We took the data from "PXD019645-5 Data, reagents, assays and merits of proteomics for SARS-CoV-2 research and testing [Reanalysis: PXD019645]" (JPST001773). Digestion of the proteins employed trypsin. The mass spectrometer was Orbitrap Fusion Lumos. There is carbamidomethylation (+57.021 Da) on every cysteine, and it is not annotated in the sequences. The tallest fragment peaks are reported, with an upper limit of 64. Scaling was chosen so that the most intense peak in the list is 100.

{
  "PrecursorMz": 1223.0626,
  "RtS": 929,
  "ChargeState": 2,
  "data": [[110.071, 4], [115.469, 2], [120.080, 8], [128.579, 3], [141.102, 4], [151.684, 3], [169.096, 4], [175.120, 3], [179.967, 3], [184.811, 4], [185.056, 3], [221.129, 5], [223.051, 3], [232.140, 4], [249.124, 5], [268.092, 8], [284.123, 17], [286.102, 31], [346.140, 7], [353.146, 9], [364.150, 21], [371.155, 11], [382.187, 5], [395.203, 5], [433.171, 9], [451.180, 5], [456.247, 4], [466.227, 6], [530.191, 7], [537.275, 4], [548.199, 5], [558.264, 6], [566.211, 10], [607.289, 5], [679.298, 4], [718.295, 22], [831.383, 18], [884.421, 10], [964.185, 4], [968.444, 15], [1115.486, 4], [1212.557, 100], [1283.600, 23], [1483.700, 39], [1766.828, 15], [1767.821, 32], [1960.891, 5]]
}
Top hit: DSTFDLPADSIAPFHICYYGR
Estimated probability: 99%
Mods: only the fixed ones | Formula: C111H157N27O34S | Mass error: -0.0 ppm | Bonds covered: 13 of 20 | Observed mass: 2444.111 Da
Fragment annotation:
110.07	imm(H)
120.08	imm(F)
141.10	PA-CO internal
169.10	PA internal
175.12	y1
185.06	b2-H2O
221.13	TF-CO internal
232.14	y2
249.12	TF internal
284.12	PAD internal
286.10	b3-H2O
346.14	TFD-H2O internal
364.15	TFD internal
371.16	PADS internal
382.19	PFH internal
395.20	y3
433.17	b4-H2O
451.18	b4
548.20	b5-H2O
558.26	y4
566.21	b5
679.30	b6
718.30	y5
831.38	y6
968.44	y7
1212.56	y9
1283.60	y10
1483.70	y12
1766.83	y15
1767.82	y15 isotope